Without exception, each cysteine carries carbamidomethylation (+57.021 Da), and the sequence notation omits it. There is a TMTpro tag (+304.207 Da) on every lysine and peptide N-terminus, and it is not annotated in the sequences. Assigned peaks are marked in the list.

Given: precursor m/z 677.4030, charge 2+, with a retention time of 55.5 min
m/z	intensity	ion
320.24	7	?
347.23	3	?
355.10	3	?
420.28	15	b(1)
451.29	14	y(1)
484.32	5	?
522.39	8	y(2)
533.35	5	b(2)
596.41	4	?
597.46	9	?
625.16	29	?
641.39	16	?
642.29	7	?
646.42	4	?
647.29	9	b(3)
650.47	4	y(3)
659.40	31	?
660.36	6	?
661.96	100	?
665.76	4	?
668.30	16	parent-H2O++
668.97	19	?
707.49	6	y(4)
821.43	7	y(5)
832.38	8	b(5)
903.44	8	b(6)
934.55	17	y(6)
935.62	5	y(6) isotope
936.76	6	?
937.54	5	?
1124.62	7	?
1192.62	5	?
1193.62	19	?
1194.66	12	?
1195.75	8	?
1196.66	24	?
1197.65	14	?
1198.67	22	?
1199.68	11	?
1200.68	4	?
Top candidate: DLNGQAK
Estimated confidence: 99%
Elemental formula: C46[13C]14H102N12[15N]4O18; Error: +0.4 ppm; Matched intensity: 24%; Cleavages seen: 6 of 6; Taxon: Homo sapiens; Neutral mass: 1352.791 Da; Residues the ladder does not order: none

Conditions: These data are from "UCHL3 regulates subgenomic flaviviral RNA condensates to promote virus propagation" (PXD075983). The sample derives from Homo sapiens. Protease: trypsin. Spectra from Q Exactive HF, fragmentation method CID. MS2 resolution: low (0.5 m/z tolerance).